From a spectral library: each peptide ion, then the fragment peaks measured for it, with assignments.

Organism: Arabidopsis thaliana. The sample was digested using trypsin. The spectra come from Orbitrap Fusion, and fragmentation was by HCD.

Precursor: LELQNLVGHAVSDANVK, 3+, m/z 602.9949
102.055 5 immonium E
110.071 6 immonium H
129.102 6 y1-H2O
130.086 6 y1-NH3
131.118 7
147.113 15 y1
152.106 3
176.071 2
181.620 10
181.640 5
183.115 3
195.087 5 internal GH
197.129 12
200.139 8 internal NL-CO
209.102 2 internal HA
215.139 100 a2
218.620 3
225.099 3
225.123 7 b2-H2O
226.082 5
228.134 7 internal NL
242.150 20 internal LQ
243.109 9 internal QN
243.134 93 b2
246.182 13 y2
266.124 5 internal GHA
294.157 3 internal VGH
311.169 3
315.052 3
327.204 8 internal NLV
339.168 8
343.198 3 y3-NH3
353.182 3
356.194 27 internal LQN
360.222 5 y3
365.196 7 internal VGHA
373.246 5
388.145 4 internal SDAN
429.036 3
431.262 29 y4
441.282 6
452.241 3
455.261 3 internal QNLV
467.226 5
469.278 11 internal LQNL
470.747 19 y9²⁺
481.740 4
484.276 3 b4
487.221 3
493.288 3
499.258 23 y10²⁺
546.290 4 y5
548.792 21 y11²⁺
567.254 5
575.248 3
580.310 6 b5-H2O
581.298 4 b5-NH3
592.317 4
598.312 6
605.333 13 y12²⁺
632.311 4
633.320 24 y6
653.837 4 y13-NH3²⁺
662.356 43 y13²⁺
709.364 6
717.380 12 y14-H2O²⁺
717.873 38 y14-NH3²⁺
720.377 3
726.387 18 y14²⁺
731.869 3
732.389 29 y7
734.432 5
752.331 5
762.430 5
765.407 3
765.903 5
773.916 3 y15-H2O²⁺
774.420 9 y15-NH3²⁺
782.928 73 y15²⁺
794.380 4
803.429 38 y8
833.465 4
838.445 7 y16-H2O²⁺
838.943 11 y16-NH3²⁺
847.449 20 y16²⁺
851.401 10
893.455 3
932.528 7
940.485 18 y9
964.496 5
997.508 68 y10
1078.522 6
1096.578 29 y11
1106.543 5
1134.596 5
1189.547 3
1209.653 6 y12
1319.668 7
1323.709 11 y13
1501.897 3
Confidence: 99%